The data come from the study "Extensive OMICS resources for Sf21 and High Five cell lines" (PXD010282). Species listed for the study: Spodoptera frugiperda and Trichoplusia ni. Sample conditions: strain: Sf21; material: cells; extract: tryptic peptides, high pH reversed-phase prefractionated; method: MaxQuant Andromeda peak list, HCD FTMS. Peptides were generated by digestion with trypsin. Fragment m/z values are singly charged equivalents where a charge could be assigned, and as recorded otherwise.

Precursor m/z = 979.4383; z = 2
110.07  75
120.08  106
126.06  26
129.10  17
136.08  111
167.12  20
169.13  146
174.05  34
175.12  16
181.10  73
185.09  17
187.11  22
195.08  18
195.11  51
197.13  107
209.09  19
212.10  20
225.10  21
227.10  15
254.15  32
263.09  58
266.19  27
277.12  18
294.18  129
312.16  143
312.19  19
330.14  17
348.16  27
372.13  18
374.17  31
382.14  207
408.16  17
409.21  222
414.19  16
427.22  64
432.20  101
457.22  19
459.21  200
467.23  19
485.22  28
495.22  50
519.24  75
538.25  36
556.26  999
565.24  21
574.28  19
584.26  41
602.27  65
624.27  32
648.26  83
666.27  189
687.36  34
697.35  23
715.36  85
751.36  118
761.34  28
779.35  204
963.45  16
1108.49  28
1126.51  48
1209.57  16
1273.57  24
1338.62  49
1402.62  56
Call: FFHSM(+15.99)IPSYFEPPVDE 0.99
PTMs: oxidation on M5; Error: +0.8 ppm; Share of listed intensity explained: 83%; Bond coverage: 10 of 15; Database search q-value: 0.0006; Source protein: SFRICE_016638 (SFRICE_016638, A0A2H1W0B0); Precursor neutral mass: 1956.862 Da
Fragment matches:
263.09  y2
459.21  y4
556.26  y5
432.20  b3
519.24  b4
666.27  b5
779.35  b6
963.45  b8
1126.51  b9
1273.57  b10
1402.62  b11
538.25  y5-H2O
414.19  b3-H2O
602.27  b5-CH4SO
648.26  b5-H2O
715.36  b6-CH4SO
761.34  b6-H2O
1108.49  b9-H2O
1209.57  b10-CH4SO
1338.62  b11-CH4SO
751.36  a6
167.12  int. PP-CO
169.13  int. PV-CO
185.09  int. PS
195.11  int. PP
197.13  int. PV
209.09  int. EP-H2O
225.10  int. HS
227.10  int. EP
277.12  int. FE
294.18  int. PPV
312.16  int. PVD
348.16  int. SM(+15.99)I
372.13  int. HSM(+15.99)
409.21  int. PPVD
485.22  int. HSM(+15.99)I
495.22  int. PSYF
624.27  int. PSYFE
110.07  H immonium
120.08  F immonium
136.08  Y immonium